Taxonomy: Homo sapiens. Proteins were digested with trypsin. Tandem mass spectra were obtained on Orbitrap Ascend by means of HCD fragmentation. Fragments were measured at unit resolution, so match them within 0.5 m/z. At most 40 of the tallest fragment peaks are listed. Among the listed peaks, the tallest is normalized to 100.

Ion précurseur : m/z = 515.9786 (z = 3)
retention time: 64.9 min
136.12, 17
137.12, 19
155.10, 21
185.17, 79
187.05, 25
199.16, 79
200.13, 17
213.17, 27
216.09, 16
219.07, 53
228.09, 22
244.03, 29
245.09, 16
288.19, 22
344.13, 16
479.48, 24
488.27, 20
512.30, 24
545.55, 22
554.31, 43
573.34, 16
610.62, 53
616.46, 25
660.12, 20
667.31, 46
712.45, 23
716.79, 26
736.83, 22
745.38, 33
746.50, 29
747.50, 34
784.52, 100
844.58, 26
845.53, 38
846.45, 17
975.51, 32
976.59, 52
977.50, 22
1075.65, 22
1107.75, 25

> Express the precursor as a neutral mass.
In daltons, 1544.914, from (m/z − 1.00728) × 3.

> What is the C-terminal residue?
K, that is, lysine.

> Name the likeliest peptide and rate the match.
LVLIGSNHSLPFLK(+8), probability 0.99

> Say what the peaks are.
y1-18 = 137.12 | y1 = 155.10 | a2 = 185.17 | b2 = 213.17 | y4 = 512.30 | y10-18^2+ = 545.55 | y10^2+ = 554.31 | y11^2+ = 610.62 | y12^2+ = 667.31 | y6 = 712.45 | y13^2+ = 716.79 | y10 = 1107.75

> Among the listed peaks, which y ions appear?
y1, y4, y6, y10, y11, y12 and y13.

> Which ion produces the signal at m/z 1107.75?
What appears at m/z 1107.75 is y10, namely the last 10 residues (GSNHSLPFLK), charge 1+.

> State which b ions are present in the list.
b2.

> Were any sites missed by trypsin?
No.